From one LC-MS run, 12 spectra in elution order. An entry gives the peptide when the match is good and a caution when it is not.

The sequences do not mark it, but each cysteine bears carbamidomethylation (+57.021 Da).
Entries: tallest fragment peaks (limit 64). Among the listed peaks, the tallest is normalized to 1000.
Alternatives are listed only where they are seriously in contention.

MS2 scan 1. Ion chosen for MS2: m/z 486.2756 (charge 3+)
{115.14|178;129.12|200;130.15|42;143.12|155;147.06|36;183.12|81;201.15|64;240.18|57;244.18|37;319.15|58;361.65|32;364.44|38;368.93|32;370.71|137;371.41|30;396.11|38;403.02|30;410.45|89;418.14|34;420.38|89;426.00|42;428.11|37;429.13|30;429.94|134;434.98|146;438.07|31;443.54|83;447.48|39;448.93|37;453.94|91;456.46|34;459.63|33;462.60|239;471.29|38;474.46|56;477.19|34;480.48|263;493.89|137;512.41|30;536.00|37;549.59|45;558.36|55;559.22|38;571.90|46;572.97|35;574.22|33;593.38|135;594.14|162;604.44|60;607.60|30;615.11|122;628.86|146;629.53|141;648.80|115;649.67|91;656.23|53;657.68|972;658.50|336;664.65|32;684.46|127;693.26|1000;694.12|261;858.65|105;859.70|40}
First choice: no confident match

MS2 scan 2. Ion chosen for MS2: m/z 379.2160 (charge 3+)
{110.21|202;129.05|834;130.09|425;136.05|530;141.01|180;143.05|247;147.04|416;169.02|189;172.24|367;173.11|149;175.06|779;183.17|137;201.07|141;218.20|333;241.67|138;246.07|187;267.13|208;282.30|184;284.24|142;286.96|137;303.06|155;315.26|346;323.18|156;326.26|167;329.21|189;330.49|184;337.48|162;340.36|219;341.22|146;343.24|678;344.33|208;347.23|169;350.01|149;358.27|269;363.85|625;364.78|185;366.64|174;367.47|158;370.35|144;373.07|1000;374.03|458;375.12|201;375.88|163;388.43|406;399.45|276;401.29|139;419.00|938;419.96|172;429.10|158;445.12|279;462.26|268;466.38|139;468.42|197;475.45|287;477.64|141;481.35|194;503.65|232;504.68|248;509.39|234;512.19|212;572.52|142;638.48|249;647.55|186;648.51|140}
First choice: EGLSLRHPAR (90%)
Matched intensity: 23%
Bond coverage: 5 of 9
Peak labels: 110.21 = imm H, 169.02 = b2-H2O, 172.24 = y3(2+), 175.06 = y1, 246.07 = y2, 343.24 = y3, 419.00 = y7(2+), 462.26 = y4-H2O, 475.45 = y8(2+), 481.35 = b9(2+)

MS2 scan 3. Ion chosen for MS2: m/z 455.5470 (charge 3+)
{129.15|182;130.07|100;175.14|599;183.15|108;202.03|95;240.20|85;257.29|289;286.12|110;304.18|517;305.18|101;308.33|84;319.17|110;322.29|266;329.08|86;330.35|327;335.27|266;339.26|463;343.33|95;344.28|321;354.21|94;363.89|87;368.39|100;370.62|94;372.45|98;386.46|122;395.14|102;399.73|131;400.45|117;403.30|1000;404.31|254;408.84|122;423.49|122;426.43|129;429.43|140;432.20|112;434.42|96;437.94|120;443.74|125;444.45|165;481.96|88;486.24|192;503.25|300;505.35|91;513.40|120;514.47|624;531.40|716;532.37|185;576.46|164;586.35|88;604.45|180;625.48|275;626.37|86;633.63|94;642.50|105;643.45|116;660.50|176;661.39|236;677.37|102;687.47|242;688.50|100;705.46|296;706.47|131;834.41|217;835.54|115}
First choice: unassigned

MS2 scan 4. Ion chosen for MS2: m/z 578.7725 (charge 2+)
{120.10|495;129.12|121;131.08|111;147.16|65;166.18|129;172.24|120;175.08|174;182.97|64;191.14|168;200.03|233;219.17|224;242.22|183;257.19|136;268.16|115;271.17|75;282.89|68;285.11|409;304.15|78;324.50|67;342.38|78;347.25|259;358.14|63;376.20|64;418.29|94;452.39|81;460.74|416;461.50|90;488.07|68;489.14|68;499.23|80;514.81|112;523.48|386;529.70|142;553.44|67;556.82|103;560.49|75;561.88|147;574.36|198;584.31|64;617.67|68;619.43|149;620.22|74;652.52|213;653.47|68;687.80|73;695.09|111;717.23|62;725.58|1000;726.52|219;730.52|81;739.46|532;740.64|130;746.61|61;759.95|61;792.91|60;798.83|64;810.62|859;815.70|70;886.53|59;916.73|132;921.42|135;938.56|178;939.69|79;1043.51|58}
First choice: FAQASENAYR (99%)
Matched intensity: 35%
Bond coverage: 6 of 9
Peak labels: 175.08 = y1, 191.14 = a2, 219.17 = b2, 347.25 = b3, 418.29 = b4, 523.48 = y4, 652.52 = y5, 653.47 = y5 isotope, 730.52 = b7-H2O, 739.46 = y6, 740.64 = y6 isotope, 810.62 = y7, 921.42 = y8-NH3, 938.56 = y8, 939.69 = y8 isotope

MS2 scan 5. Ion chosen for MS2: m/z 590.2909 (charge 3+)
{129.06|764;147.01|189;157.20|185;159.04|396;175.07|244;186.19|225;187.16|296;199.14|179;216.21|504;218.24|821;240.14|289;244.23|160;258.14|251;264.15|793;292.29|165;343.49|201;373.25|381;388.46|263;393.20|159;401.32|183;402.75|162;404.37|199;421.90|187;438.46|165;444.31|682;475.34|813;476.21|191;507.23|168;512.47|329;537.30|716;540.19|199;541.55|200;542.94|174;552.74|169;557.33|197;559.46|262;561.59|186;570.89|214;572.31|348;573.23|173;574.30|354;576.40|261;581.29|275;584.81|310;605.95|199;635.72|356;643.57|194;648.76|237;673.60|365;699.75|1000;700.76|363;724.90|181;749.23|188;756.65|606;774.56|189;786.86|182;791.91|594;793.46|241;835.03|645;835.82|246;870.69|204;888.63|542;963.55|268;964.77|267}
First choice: none found

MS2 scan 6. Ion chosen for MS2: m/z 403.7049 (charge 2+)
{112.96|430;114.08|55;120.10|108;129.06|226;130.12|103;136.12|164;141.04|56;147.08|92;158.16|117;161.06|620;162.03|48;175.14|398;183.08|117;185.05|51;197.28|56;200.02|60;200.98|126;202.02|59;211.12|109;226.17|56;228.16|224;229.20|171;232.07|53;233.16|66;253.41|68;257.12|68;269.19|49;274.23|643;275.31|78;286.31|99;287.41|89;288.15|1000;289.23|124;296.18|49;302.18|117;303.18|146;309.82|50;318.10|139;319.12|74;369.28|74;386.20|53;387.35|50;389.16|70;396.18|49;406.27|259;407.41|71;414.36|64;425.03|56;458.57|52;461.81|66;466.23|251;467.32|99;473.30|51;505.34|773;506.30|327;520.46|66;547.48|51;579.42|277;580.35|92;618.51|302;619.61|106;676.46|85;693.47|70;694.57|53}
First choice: unknown

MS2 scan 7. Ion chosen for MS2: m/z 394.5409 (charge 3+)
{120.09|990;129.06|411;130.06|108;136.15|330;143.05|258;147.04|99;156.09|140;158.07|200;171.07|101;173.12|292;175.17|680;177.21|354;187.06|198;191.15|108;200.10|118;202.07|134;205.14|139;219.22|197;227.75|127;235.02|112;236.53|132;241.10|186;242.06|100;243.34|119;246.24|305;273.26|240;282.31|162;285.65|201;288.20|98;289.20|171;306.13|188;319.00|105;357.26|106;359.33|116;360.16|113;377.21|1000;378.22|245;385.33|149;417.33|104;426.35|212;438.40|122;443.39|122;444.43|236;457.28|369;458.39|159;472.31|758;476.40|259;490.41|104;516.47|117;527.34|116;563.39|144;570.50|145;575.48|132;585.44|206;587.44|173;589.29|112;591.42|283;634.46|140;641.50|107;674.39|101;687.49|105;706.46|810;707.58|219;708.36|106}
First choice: TRVSFDVAMR (98%)
Matched intensity: 36%
Bond coverage: 5 of 9
Peak labels: 120.09 = imm F, 175.17 = y1, 289.20 = y2-NH3, 357.26 = b3, 377.21 = y3, 378.22 = y3 isotope, 426.35 = b4-H2O, 444.43 = b4, 476.40 = y4, 591.42 = y5 or b5, 706.46 = b6, 707.58 = b6 isotope

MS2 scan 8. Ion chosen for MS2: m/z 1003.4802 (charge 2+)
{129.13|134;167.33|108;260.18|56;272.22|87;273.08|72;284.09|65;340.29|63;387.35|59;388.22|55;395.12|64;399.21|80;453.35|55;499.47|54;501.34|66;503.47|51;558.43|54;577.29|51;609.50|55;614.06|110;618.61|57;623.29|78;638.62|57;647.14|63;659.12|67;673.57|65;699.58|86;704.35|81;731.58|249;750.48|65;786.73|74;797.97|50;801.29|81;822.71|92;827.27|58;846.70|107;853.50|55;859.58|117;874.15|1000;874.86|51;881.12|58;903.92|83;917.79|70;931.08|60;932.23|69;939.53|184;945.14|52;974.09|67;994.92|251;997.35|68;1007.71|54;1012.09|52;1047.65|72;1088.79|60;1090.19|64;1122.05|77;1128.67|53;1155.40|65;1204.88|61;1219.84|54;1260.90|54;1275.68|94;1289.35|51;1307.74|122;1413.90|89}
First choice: KMPDLNCDSVDAAVAMIR (99%)
Matched intensity: 40%
Bond coverage: 6 of 17
Peak labels: 260.18 = b2, 340.29 = b3-NH3, 699.58 = b6, 731.58 = y7, 846.70 = y8, 859.58 = b7, 874.15 = y16(2+), 939.53 = y17(2+), 994.92 = precursor-H2O(2+), 1275.68 = b11, 1307.74 = y12

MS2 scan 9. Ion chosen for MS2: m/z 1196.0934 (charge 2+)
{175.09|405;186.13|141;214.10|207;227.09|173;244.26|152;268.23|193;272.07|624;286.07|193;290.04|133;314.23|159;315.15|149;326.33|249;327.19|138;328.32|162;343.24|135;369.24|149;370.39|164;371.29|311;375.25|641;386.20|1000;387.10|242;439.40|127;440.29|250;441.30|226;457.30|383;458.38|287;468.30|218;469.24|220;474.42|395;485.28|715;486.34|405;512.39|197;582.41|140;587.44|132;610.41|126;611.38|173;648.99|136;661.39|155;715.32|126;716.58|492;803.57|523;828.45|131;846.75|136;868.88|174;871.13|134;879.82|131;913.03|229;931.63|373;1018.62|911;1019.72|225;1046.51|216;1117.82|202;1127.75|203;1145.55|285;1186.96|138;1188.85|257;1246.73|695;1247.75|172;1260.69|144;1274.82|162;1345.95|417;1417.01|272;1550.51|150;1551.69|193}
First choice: MASVQSELEAVEVSGASGGGAVTVR (99%)
Matched intensity: 48%
Bond coverage: 12 of 24
Peak labels: 175.09 = y1 or a2, 272.07 = b3-H2O, 290.04 = b3, 371.29 = b4-H2O, 375.25 = y3, 474.42 = y4, 587.44 = b6-NH3, 715.32 = b7-H2O, 716.58 = y8, 803.57 = y9, 828.45 = b8-H2O, 846.75 = b8, 931.63 = y11, 1018.62 = y12, 1019.72 = y12 isotope, 1046.51 = b10, 1117.82 = y13, 1127.75 = b11-H2O, 1145.55 = b11, 1246.73 = y14, 1247.75 = y14 isotope, 1274.82 = b12, 1345.95 = y15, 1417.01 = y16

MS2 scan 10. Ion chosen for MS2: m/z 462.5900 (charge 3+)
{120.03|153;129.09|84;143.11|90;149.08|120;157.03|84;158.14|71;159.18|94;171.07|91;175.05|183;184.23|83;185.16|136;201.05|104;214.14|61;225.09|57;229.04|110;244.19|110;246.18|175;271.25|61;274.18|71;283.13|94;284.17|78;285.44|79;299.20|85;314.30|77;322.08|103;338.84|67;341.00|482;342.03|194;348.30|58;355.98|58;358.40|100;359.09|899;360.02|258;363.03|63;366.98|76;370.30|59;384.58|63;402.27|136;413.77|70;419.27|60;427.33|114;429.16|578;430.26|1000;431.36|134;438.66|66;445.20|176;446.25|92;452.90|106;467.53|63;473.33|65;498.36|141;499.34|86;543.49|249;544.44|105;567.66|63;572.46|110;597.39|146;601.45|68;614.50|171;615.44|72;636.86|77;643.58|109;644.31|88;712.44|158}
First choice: CLGAVAAEALAIAR (99%)
Matched intensity: 42%
Bond coverage: 9 of 13
Peak labels: 175.05 = y1, 246.18 = y2 or a2, 274.18 = b2, 359.09 = y3, 360.02 = y3 isotope, 402.27 = b4, 430.26 = y4, 431.36 = y4 isotope, 543.49 = y5, 544.44 = y5 isotope, 572.46 = b6, 597.39 = y6-NH3 or b13-H2O(2+), 614.50 = y6, 615.44 = y6 isotope, 643.58 = b7

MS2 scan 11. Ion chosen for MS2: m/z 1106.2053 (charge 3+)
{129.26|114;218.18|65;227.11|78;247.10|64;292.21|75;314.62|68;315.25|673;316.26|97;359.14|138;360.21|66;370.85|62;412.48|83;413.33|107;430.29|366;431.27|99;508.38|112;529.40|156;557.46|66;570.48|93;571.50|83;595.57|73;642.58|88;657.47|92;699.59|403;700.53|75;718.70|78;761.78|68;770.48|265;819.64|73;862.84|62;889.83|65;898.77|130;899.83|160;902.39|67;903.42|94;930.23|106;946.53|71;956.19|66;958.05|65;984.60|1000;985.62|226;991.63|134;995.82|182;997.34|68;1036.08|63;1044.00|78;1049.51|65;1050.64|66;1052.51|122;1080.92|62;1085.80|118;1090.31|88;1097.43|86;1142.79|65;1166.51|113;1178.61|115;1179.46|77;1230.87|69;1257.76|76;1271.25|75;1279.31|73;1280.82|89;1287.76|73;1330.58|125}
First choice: ILANSSATYGFNAQTEEYVDMLQAGIVDPAK (90%)
Matched intensity: 38%
Bond coverage: 12 of 30
Peak labels: 129.26 = y1-H2O, 218.18 = y2, 227.11 = b2, 315.25 = y3, 413.33 = y4-NH3, 430.29 = y4, 431.27 = y4 isotope, 529.40 = y5, 642.58 = y6, 657.47 = b7, 699.59 = y7, 700.53 = y7 isotope, 770.48 = y8, 899.83 = b17(2+), 1142.79 = y11, 1257.76 = y12, 1271.25 = y23-H2O(2+), 1330.58 = y24(2+)

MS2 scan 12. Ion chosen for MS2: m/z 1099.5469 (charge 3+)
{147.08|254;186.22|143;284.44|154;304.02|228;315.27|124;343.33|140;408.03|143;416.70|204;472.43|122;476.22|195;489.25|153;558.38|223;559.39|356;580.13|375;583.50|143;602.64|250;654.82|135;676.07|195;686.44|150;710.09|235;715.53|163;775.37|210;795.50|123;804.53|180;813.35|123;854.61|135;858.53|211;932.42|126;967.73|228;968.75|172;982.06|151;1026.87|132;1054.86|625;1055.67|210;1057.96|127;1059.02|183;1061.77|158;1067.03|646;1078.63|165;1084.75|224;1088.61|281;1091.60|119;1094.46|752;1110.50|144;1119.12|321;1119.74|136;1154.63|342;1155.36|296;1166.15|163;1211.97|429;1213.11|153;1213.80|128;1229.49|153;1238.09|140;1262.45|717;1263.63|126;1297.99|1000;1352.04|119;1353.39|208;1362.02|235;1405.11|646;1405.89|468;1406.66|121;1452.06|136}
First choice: DGMGQSQATNAEGAVDTVITNAVVLDHWGIVK (90%)
Matched intensity: 21%
Bond coverage: 9 of 31
Peak labels: 147.08 = y1, 304.02 = b3, 489.25 = b5, 558.38 = b6-H2O, 559.39 = b6-NH3, 602.64 = y5, 676.07 = y12(2+), 686.44 = b7-H2O, 775.37 = b8, 854.61 = y7, 967.73 = y8, 968.75 = y8 isotope, 1405.11 = y27(2+), 1452.06 = y13

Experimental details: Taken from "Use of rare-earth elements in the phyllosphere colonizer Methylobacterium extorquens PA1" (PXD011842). Species sampled: Methylorubrum extorquens PA1. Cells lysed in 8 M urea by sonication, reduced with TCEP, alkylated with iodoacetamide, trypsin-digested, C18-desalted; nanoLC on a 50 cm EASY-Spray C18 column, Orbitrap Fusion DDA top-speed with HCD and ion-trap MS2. Experimental condition: strain: PA1; material: bacterial cells. The protein sample was treated with trypsin for digestion. The instrument was Orbitrap Fusion, and the fragmentation method was HCD. Expect fragment mass errors of up to 0.5 m/z.